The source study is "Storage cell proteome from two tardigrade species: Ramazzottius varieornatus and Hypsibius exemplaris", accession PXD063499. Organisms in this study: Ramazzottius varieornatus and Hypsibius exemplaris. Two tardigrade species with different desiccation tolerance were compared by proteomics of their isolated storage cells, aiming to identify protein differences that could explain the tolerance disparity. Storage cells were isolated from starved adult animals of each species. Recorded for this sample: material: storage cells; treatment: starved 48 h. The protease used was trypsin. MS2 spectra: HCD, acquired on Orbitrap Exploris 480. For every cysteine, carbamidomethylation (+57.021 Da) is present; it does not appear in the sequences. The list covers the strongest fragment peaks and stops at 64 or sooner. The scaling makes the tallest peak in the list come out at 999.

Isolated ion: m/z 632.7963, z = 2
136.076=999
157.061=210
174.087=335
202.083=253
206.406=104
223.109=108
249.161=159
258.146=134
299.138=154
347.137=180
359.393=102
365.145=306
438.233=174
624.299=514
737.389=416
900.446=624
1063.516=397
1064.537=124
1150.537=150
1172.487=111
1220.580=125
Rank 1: NSYYLGEYQK, probability 99%
Molecular formula: C58H81N13O19
Theoretical neutral mass: 1263.5772 Da
Mass error: +0.7 ppm
Explained intensity: 79%
From protein: Coatomer subunit epsilon (BV898_13253, A0A1W0WBB7)
Protein's organism: Hypsibius exemplaris
Measured neutral mass: 1263.578 Da
Residues whose order the peaks leave open: G6-E7, Y8-K10
Interpreted peaks:
136.076 → immonium Y
174.087 → a2
202.083 → b2
258.146 → y2-NH3
347.137 → b3-H2O
365.145 → b3
438.233 → y3
624.299 → y5
737.389 → y6
900.446 → y7
1063.516 → y8
1150.537 → y9